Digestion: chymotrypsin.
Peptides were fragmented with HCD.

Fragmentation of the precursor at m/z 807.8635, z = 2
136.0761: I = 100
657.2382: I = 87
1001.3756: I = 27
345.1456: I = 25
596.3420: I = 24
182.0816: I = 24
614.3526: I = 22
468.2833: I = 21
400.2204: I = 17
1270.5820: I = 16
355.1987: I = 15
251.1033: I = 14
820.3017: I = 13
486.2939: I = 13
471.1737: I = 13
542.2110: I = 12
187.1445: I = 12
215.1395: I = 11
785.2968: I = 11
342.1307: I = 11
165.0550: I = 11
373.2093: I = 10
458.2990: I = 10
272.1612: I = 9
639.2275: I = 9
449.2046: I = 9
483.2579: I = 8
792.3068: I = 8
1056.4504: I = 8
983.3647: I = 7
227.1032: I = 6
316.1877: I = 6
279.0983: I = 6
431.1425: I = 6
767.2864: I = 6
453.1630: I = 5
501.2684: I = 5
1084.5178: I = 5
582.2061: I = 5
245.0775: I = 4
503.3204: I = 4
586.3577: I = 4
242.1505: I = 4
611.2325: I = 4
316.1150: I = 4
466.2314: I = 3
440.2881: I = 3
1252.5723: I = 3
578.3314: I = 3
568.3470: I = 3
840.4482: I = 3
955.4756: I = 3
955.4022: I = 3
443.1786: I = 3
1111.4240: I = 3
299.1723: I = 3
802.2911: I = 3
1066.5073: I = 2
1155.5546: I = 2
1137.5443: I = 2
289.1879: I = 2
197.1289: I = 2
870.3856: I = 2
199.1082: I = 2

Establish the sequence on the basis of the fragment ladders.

The precursor's neutral mass is 1613.712 Da, given m/z 807.8635 and charge 2+.

Series: y; read from: C-terminus; start: water plus a proton (19.018):
y1 182.0816: +163.0638 = Y
y2 345.1456: +163.0640 = Y
y(n) 1001.3756: +656.2300 = residues not identified by this step
Gap from the last y ion to MH+: 613.34 = residues not identified by this step

b ions in order from the N-terminus, measured from a proton (1.007):
b2 215.1395: +214.1322 = a gap that fits L/I + T (order open)
b3 316.1877: +101.0482 = T
b4 373.2093: +57.0216 = G
b5 486.2939: +113.0846 = L/I
b6 614.3526: +128.0587 = Q
b8 840.4482: +226.0956 = a gap that fits E + P (order open)
b9 955.4756: +115.0274 = D
b10 1084.5178: +129.0422 = E
b11 1155.5546: +71.0368 = A
b12 1270.5820: +115.0274 = D
End of the b ladder to MH+ - H2O: 326.13 = a mass that would fit Y + Y

So far the sequence reads [214.1322]TGLQ[226.0956]DEADYY, with masses in place of the unread parts. I and L are not distinguished.

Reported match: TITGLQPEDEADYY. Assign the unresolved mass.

214.1322: TI, 214.132 by calculation
226.0956: PE, 226.095 by calculation
Whole peptide: calculated 1613.710 Da, measured 1613.712.

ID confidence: confident
Matched peaks: 182.0816 y1 +Y; 345.1456 y2 +Y; 1001.3756 y8; 215.1395 b2 +TI; 316.1877 b3 +T; 373.2093 b4 +G; 486.2939 b5 +L; 614.3526 b6 +Q; 840.4482 b8 +PE; 955.4756 b9 +D; 1084.5178 b10 +E; 1155.5546 b11 +A; 1270.5820 b12 +D; 983.3647 y8-H2O; 1111.4240 y9-H2O; 197.1289 b2-H2O; 355.1987 b4-H2O; 468.2833 b5-H2O; 596.3420 b6-H2O; 1066.5073 b10-H2O; 1137.5443 b11-H2O; 1252.5723 b12-H2O; 187.1445 a2; 458.2990 a5; 586.3577 a6; 199.1082 internal-PE-CO; 227.1032 internal-PE; 242.1505 internal-LQ; 245.0775 internal-ED; 251.1033 internal-DY-CO; 272.1612 internal-ITG; 279.0983 internal-DY; 299.1723 internal-GLQ; 316.1150 internal-DEA; 342.1307 internal-PED; 400.2204 internal-TGLQ; 431.1425 internal-DEAD; 471.1737 internal-PEDE; 542.2110 internal-PEDEA; 657.2382 internal-PEDEAD; 136.0761 Imm-Y